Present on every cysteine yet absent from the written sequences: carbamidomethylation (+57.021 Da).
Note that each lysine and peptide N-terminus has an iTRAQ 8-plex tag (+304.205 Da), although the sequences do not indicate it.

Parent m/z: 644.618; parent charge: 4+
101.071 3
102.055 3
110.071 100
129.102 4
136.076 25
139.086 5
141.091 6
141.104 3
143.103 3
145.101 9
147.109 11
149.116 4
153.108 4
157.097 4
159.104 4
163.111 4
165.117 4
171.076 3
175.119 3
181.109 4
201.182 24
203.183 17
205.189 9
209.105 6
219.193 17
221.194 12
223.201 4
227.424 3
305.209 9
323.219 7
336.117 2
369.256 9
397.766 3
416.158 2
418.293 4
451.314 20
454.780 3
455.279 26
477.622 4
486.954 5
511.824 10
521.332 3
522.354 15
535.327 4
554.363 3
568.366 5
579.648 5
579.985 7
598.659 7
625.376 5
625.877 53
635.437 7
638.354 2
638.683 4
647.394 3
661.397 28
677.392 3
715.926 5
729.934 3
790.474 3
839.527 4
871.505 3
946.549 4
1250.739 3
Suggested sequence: KGDLLN[+0.9840]AHYDGFLAK [near certain, 99%]
Modifications: deamidation on N6
Chemical formula: C97[13C]21H187N28[15N]3O32
Monoisotopic mass: 2574.4574 Da
Intensity explained: 60%
Backbone bonds with an ion: 13 of 14
Fragment ions:
  110.071 imm(H)
  625.877 b6++
  661.397 b7++
  455.279 b3++
  136.076 imm(Y)
  451.314 y1
  522.354 y2
  511.824 b4++
  305.209 tag ion
  369.256 b1++
  598.659 b11+++
  579.985 b10+++ iso1
  635.437 y3
  486.954 b8+++
  568.366 b5++
  579.648 b10+++
  839.527 y5
  1250.739 b6
  729.934 b8++
  397.766 b2++
  336.117 int YDG
  416.158 int HYD

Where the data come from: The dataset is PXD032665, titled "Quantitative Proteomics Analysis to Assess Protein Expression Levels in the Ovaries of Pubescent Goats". Source species: Capra hircus. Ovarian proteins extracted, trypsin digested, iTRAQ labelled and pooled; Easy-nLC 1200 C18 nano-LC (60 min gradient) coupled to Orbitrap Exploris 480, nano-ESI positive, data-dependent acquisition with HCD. Experimental condition: strain: Anhui white goat; material: ovary; itraq mix: prepubertal and pubertal ovaries. Enzymatic digestion was performed using trypsin.